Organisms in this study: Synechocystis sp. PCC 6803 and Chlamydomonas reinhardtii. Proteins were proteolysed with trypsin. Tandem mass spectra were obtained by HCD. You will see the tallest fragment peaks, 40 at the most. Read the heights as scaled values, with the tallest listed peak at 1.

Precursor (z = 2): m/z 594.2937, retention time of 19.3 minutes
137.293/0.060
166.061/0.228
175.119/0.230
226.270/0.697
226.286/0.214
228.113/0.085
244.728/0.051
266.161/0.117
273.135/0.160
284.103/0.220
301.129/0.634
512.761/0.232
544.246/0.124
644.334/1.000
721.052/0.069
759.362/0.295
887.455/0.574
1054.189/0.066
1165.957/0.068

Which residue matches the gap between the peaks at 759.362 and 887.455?
That is a gap of 128.093, so it matches lysine (K) (residue mass 128.095).

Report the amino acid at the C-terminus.
Arginine, R.

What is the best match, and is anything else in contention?
YHKDPASVDR
Chance of being right: 0.99
Also possible: none close

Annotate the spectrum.
175.119 [y1] | 266.161 [internal HK] | 273.135 [a2] | 301.129 [b2] | 512.761 [y9 2+] | 544.246 [b4] | 644.334 [y6] | 759.362 [y7] | 887.455 [y8]

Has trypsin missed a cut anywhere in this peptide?
Yes, 1; the enzyme did not cut after K3.